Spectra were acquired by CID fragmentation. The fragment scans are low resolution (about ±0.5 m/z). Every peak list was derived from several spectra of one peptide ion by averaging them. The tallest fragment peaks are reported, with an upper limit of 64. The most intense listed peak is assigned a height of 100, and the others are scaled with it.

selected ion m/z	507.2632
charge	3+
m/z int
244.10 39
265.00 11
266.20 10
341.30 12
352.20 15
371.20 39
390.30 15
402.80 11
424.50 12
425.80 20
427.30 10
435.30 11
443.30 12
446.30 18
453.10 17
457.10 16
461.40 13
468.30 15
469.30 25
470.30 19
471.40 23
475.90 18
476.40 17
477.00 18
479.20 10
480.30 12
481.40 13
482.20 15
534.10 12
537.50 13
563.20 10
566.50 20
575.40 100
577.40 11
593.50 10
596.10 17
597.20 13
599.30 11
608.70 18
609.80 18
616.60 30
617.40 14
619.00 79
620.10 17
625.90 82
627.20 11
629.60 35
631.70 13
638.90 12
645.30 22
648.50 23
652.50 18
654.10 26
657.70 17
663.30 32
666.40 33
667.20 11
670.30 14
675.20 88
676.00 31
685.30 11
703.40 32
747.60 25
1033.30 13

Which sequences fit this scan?
GLVTPTTFSEPSQR
Chance of being right: 99%
Alternative assignments: -

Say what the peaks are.
y3 (390.30), y4 2+ (244.10), y6 (703.40), y7 2+ (425.80), y8 2+ (476.40), y10 2+ (575.40), y11 2+ (625.90), y12 2+ (675.20), b4 (371.20), b5 (468.30), b7 (670.30), b9 2+ (453.10), y4-H2O (469.30), y5-NH3 (599.30)

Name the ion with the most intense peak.
Ion: y10 2+. m/z: 575.40. Corresponds to the last 10 residues (PTTFSEPSQR), charge 2+.

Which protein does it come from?
Large ribosomal subunit protein eL27B (rpl2702, O74538), residues 94 to 107.